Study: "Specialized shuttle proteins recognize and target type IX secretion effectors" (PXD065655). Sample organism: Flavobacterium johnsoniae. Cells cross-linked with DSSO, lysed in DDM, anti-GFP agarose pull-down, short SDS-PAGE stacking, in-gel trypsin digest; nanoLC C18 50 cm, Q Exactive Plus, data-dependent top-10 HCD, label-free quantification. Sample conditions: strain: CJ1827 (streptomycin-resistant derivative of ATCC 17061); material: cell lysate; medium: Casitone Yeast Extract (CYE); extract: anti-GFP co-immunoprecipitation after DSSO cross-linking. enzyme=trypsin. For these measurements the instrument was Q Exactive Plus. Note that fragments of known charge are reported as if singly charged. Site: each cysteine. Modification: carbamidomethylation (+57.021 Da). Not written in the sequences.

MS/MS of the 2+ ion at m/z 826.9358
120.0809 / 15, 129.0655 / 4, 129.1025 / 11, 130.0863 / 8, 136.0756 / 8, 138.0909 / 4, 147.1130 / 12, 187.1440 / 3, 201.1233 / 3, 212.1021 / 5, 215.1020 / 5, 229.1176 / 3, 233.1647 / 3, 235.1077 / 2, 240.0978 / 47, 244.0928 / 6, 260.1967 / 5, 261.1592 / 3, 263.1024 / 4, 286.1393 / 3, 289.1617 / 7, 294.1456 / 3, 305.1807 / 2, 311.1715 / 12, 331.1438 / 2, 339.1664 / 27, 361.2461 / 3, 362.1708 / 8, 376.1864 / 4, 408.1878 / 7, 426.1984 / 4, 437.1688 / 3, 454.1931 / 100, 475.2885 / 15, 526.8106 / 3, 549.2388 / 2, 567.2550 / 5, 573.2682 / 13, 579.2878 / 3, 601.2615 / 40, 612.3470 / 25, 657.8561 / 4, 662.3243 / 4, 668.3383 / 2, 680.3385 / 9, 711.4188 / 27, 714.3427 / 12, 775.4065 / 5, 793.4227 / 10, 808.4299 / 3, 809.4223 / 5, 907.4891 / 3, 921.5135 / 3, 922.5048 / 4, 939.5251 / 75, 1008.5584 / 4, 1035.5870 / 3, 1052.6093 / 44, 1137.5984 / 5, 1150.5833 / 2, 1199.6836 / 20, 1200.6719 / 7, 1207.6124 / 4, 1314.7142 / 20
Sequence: [-17.0265]-QQVDFLLDVHNTIK, 99%
Modifications: cyclisation to pyroglutamate on the N-terminus; Mass error: +0.0 ppm; Explained intensity: 84%; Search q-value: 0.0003; Protein match: Subtilase family protein (SAMN05444388_101751, A0A1M5H8U8); Residues: 178-191; Neutral mass: 1651.857 Da
Peaks accounted for:
120.0809 / 15 [Imm-F], 129.0655 / 4 [none], 129.1025 / 11 [y1-H2O], 130.0863 / 8 [y1-NH3], 136.0756 / 8 [none], 138.0909 / 4 [none], 147.1130 / 12 [y1], 187.1440 / 3 [none], 201.1233 / 3 [internal LD-CO], 212.1021 / 5 [a2], 215.1020 / 5 [internal VD], 229.1176 / 3 [internal LD], 233.1647 / 3 [internal FL-CO], 235.1077 / 2 [internal DF-CO], 240.0978 / 47 [b2], 244.0928 / 6 [none], 260.1967 / 5 [y2], 261.1592 / 3 [internal FL], 263.1024 / 4 [internal DF], 286.1393 / 3 [none], 289.1617 / 7 [none], 294.1456 / 3 [none], 305.1807 / 2 [none], 311.1715 / 12 [a3], 331.1438 / 2 [none], 339.1664 / 27 [b3], 361.2461 / 3 [y3], 362.1708 / 8 [internal VDF], 376.1864 / 4 [internal DFL], 408.1878 / 7 [none], 426.1984 / 4 [a4], 437.1688 / 3 [b4-NH3], 454.1931 / 100 [b4], 475.2885 / 15 [y4], 526.8106 / 3 [y9++], 549.2388 / 2 [none], 567.2550 / 5 [none], 573.2682 / 13 [a5], 579.2878 / 3 [none], 601.2615 / 40 [b5], 612.3470 / 25 [y5], 657.8561 / 4 [y11++], 662.3243 / 4 [none], 668.3383 / 2 [none], 680.3385 / 9 [none], 711.4188 / 27 [y6], 714.3427 / 12 [b6], 775.4065 / 5 [none], 793.4227 / 10 [none], 808.4299 / 3 [y7-H2O], 809.4223 / 5 [b7-H2O], 907.4891 / 3 [none], 921.5135 / 3 [y8-H2O], 922.5048 / 4 [y8-NH3], 939.5251 / 75 [y8], 1008.5584 / 4 [none], 1035.5870 / 3 [y9-NH3], 1052.6093 / 44 [y9], 1137.5984 / 5 [none], 1150.5833 / 2 [none], 1199.6836 / 20 [y10], 1200.6719 / 7 [none], 1207.6124 / 4 [none], 1314.7142 / 20 [y11]